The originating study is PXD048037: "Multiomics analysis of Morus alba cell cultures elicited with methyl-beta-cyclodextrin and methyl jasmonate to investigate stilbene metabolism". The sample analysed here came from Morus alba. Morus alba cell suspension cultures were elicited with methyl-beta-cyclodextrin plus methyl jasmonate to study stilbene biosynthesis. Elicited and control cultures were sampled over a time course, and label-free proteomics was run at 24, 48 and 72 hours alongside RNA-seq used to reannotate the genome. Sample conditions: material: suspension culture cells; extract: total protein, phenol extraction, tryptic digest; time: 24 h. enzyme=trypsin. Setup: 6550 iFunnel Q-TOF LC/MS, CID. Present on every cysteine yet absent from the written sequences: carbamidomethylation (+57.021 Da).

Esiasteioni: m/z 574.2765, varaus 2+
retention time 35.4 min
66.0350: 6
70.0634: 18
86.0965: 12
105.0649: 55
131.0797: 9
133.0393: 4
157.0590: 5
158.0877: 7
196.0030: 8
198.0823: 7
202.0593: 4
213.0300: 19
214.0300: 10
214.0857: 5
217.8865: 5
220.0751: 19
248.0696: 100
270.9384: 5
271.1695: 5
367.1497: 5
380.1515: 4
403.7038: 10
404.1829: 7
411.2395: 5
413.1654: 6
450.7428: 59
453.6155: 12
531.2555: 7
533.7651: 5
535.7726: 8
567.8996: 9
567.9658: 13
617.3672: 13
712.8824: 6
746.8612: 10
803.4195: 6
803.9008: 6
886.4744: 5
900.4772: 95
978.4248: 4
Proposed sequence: SCPDAESIIR, probability 90%
PTMs: only the fixed ones
Formula: C46H78N14O18S
Theoretical neutral mass: 1146.5339 Da
Precursor mass error: +3.9 ppm
Cleavages seen: 3 of 9
Protein: Peroxidase (L484_001961, W9SM58)
Measured neutral mass: 1146.538 Da
Order not shown by the fragments: S1-C2, D4-A5, E6-R10
Fragment ions: b2+ at 248.07; y8+ at 900.48; y8++ at 450.74; a2+ at 220.08; immonium P at 70.06; y5+ at 617.37; immonium L/I at 86.10; internal PDAE at 413.17; y7+ at 803.42